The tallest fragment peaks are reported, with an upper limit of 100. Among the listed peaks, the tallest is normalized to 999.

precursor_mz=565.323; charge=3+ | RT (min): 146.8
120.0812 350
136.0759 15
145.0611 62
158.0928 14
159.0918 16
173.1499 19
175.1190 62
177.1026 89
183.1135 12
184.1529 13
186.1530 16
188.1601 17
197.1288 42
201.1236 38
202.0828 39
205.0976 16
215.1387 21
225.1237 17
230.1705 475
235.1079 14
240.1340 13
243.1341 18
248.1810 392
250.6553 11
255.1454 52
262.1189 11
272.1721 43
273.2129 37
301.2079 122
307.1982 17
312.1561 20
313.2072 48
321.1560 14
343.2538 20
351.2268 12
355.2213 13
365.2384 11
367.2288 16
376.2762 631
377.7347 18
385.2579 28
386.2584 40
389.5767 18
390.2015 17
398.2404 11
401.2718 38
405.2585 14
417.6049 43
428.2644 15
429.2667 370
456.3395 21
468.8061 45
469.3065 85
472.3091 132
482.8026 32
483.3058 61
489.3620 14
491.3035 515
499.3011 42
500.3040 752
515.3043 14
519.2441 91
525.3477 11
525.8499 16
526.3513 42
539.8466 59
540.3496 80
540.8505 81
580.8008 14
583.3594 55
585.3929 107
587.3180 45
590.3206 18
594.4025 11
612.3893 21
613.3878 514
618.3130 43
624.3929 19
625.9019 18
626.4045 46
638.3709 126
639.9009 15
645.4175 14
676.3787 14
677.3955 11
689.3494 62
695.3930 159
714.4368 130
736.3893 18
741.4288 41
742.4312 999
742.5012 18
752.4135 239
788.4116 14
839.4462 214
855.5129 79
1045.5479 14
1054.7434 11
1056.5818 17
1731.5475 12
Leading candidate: (tmt)-AQALEISGGFDK(tmt) - 0.99
Modifications: a TMT 6/10/11-plex tag on the N-terminus and a TMT 6/10/11-plex tag on K12
Elemental formula: C70[13C]8H126N16[15N]2O23
Calculated mass: 1692.9452 Da
Bonds covered: 11 of 11
Protein: Serum paraoxonase/lactonase 3 (PON3, Q15166)
Species: Homo sapiens
Ion assignments: 120.08 immonium F | 145.06 internal SG | 177.10 internal GF-CO | 183.11 internal IS-H2O | 201.12 internal IS | 202.08 internal SGG | 205.10 internal GF | 215.14 internal LE-CO | 225.12 internal LE-H2O | 230.17 tag ion | 243.13 internal LE | 262.12 internal GGF | 273.21 a1 | 301.21 b1 | 376.28 y1 | 401.27 a2 | 429.27 b2 | 472.31 a3 | 491.30 y2 | 500.30 b3 | 585.39 a4 | 613.39 b4 | 638.37 y3 | 695.39 y4 | 714.44 a5 | 742.43 b5 | 752.41 y5 | 839.45 y6 | 855.51 b6 | 1056.58 b9

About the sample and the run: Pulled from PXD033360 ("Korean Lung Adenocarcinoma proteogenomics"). Sampled organism(s): Homo sapiens. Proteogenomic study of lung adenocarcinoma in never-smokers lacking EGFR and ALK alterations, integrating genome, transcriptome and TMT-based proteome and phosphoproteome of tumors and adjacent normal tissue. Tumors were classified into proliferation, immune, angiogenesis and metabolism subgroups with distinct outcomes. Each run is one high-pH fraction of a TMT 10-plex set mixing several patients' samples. The protease used was trypsin. MS2 spectra: HCD, acquired on Q Exactive.